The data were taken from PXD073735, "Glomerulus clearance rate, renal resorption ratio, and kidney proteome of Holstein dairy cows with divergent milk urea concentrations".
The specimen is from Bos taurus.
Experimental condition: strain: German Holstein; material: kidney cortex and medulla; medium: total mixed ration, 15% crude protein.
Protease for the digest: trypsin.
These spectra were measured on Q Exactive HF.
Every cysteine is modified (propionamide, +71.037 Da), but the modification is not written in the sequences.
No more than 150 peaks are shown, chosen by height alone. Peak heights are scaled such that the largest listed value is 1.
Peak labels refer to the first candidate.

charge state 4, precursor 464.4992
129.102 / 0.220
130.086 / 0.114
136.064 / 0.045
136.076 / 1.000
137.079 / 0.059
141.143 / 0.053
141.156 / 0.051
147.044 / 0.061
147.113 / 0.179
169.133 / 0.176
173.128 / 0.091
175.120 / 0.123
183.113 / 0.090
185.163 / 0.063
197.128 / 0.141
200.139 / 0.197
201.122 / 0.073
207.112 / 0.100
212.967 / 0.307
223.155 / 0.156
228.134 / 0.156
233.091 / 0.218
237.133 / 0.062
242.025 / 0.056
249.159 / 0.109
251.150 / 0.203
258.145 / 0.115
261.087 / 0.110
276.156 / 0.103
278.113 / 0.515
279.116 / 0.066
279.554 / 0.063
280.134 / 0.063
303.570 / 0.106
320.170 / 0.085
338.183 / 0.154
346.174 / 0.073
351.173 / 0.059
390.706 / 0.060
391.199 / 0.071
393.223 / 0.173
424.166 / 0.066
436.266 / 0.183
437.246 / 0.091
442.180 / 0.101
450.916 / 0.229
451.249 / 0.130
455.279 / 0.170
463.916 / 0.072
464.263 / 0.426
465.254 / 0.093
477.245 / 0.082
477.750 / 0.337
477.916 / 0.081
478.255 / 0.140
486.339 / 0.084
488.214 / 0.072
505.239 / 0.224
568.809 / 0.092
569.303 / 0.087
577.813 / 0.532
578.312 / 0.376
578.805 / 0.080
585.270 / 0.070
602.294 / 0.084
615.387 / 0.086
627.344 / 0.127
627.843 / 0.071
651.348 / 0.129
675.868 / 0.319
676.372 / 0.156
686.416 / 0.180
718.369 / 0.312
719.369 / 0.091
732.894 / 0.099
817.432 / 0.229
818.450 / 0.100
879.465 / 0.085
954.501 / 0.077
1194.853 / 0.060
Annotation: 129.102 = y1-H2O, 130.086 = y1-NH3, 136.076 = imm(Y), 137.079 = imm(Y) isotope, 147.113 = y1, 169.133 = PV-CO internal, 173.128 = SL-CO internal, 183.113 = SL-H2O internal, 197.128 = PV internal, 200.139 = NI-CO internal, 201.122 = SL internal, 223.155 = LH-CO internal, 228.134 = NI internal, 237.133 = HV internal, 251.150 = LH internal, 258.145 = y2-H2O, 261.087 = b2-NH3, 276.156 = y2, 278.113 = b2, 279.116 = b2 isotope, 320.170 = SLH-H2O internal, 338.183 = SLH internal, 351.173 = y6-NH3++, 391.199 = b3, 450.916 = y12+++, 451.249 = y12+++ isotope, 477.245 = a4, 477.750 = y8++, 478.255 = y8++ isotope, 488.214 = b4-NH3, 505.239 = b4, 568.809 = y10-H2O++, 569.303 = b10++, 577.813 = y10++, 578.312 = y10++ isotope, 585.270 = b5-NH3, 602.294 = b5, 627.344 = y11++, 627.843 = y11++ isotope, 675.868 = y12++, 676.372 = y12++ isotope, 718.369 = y6, 719.369 = y6 isotope, 732.894 = y13++, 817.432 = y7, 954.501 = y8
Suggested sequence: YNINPVSLHVGKQEEK (confident)
Mods: none
Chemical formula: C82H131N23O26
Explained intensity: 68%
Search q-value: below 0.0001
Species: Bos taurus
Measured neutral mass: 1853.968 Da